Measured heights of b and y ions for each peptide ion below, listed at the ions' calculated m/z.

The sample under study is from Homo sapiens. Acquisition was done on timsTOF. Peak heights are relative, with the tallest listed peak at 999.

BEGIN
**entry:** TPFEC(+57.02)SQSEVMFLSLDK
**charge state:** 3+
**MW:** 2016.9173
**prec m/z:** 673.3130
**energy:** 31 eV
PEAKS
427.228 560 "y7++"
476.762 999 "y8++"
541.284 651 "y9++"
584.800 704 "y10++"
772.360 447 "y13++"
853.449 401 "y7"
937.372 590 "b8"
1081.560 568 "y9"
END

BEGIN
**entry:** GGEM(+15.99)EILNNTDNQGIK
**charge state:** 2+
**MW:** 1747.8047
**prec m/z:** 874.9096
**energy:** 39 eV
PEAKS
391.128 227 "b4"
445.277 785 "y4"
520.171 195 "b5"
633.255 999 "b6"
674.347 221 "y6"
746.339 376 "b7"
775.394 558 "y7"
860.382 480 "b8"
889.437 428 "y8"
974.425 370 "b9"
1003.480 798 "y9"
1075.472 376 "b10"
1116.564 331 "y10"
1304.542 363 "b12"
1358.691 227 "y12"
END

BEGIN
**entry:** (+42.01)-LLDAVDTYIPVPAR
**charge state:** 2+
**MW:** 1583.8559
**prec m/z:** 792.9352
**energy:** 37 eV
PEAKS
269.186 150 "b2"
343.209 186 "y3"
384.213 332 "b3"
442.277 121 "y4"
455.250 521 "b4"
539.330 999 "y5"
554.318 293 "b5"
652.414 313 "y6"
669.345 159 "b6"
770.393 446 "b7"
815.477 169 "y7"
916.525 268 "y8"
933.456 84 "b8"
1031.552 664 "y9"
1046.540 161 "b9"
1130.620 126 "y10"
1143.593 74 "b10"
1201.658 80 "y11"
1316.684 121 "y12"
1429.769 56 "y13"
END

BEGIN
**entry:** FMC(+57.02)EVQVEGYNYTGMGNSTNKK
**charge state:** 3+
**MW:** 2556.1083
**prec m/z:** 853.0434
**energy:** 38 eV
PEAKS
279.116 397 "b2"
389.251 688 "y3"
439.147 738 "b3"
490.298 226 "y4"
519.256 557 "y10++"
568.189 758 "b4"
600.788 346 "y11++"
657.809 156 "y12++"
667.258 863 "b5"
748.395 346 "y7"
767.851 512 "y14++"
795.316 457 "b6"
832.373 578 "y15++"
879.435 125 "y8"
881.907 346 "y16++"
894.385 482 "b7"
936.457 592 "y9"
945.936 532 "y17++"
995.470 662 "y18++"
1023.427 311 "b8"
1037.504 442 "y10"
1059.992 999 "y19++"
1140.007 693 "y20++"
1200.568 216 "y11"
1205.527 512 "y21++"
1206.009 211 "b21++"
END

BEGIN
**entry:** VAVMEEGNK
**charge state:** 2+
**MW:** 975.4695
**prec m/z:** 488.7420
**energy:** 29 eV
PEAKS
261.156 237 "y2"
318.177 156 "y3"
401.222 89 "b4"
447.220 458 "y4"
530.264 331 "b5"
576.262 452 "y5"
659.307 326 "b6"
707.303 932 "y6"
806.371 999 "y7"
830.371 129 "b8"
877.408 326 "y8"
END

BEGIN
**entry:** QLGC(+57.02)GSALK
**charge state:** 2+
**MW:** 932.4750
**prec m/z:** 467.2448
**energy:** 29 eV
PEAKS
260.197 207 "y2"
299.171 114 "b3"
331.234 125 "y3"
418.266 136 "y4"
459.202 217 "b4"
475.287 794 "y5"
603.255 66 "b6"
635.318 198 "y6"
674.293 39 "b7"
692.340 999 "y7"
787.377 176 "b8"
805.424 415 "y8"
END

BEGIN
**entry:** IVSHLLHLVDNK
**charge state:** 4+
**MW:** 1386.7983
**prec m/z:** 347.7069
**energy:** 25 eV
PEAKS
376.183 409 "y3"
437.251 700 "b4"
544.814 999 "y9++"
588.330 275 "y10++"
588.335 173 "y5"
725.394 511 "y6"
951.562 464 "y8"
END

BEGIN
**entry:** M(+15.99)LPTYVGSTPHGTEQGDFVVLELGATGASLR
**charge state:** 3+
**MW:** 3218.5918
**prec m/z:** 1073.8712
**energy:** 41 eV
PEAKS
261.127 367 "b2"
375.235 761 "y3"
446.272 482 "y4"
503.294 367 "y5"
593.843 999 "y12++"
604.341 584 "y6"
675.378 299 "y7"
721.359 442 "b6"
732.400 714 "y8"
778.380 340 "b7"
845.484 530 "y9"
865.412 217 "b8"
931.486 646 "y18++"
966.460 285 "b9"
974.527 550 "y10"
1017.467 843 "b19++"
1067.001 707 "b20++"
1087.611 482 "y11"
1123.544 517 "b21++"
1186.679 292 "y12"
1188.065 482 "b22++"
1244.607 496 "b23++"
1250.127 584 "y25++"
1359.160 741 "b26++"
1381.193 455 "y27++"
1423.189 781 "b28++"
1480.243 353 "y29++"
END

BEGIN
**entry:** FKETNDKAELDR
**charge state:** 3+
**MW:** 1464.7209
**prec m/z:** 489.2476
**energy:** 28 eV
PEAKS
290.146 354 "y2"
366.206 527 "y6++"
403.230 688 "y3"
405.213 319 "b3"
480.741 393 "y8++"
531.265 515 "y9++"
532.273 484 "y4"
595.786 999 "y10++"
603.310 492 "y5"
620.304 201 "b5"
659.833 527 "y11++"
731.405 197 "y6"
735.331 279 "b6"
846.432 193 "y7"
863.426 205 "b7"
960.474 472 "y8"
1061.522 205 "y9"
1063.505 287 "b9"
END

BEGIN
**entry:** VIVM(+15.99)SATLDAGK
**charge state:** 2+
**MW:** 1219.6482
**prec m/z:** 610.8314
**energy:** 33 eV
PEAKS
275.171 901 "y3"
312.228 478 "b3"
459.264 727 "b4"
604.330 934 "y6"
617.333 706 "b6"
675.367 771 "y7"
762.399 521 "y8"
909.435 999 "y9"
1008.503 521 "y10"
END

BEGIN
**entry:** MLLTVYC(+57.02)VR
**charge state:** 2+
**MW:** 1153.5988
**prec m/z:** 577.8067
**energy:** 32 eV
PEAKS
245.132 282 "b2"
274.187 300 "y2"
434.218 314 "y3"
459.264 300 "b4"
597.281 910 "y4"
696.350 635 "y5"
797.397 689 "y6"
910.482 999 "y7"
1023.566 246 "y8"
END

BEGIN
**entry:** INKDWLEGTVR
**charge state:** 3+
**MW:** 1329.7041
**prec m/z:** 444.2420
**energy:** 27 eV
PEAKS
228.134 128 "b2"
274.187 95 "y2"
329.171 218 "b5++"
356.229 92 "b3"
375.235 245 "y3"
432.257 797 "y4"
450.235 76 "b7++"
471.256 275 "b4"
552.296 151 "y9++"
561.299 999 "y5"
609.317 196 "y10++"
657.336 295 "b5"
674.383 223 "y6"
770.420 67 "b6"
860.462 120 "y7"
975.489 316 "y8"
END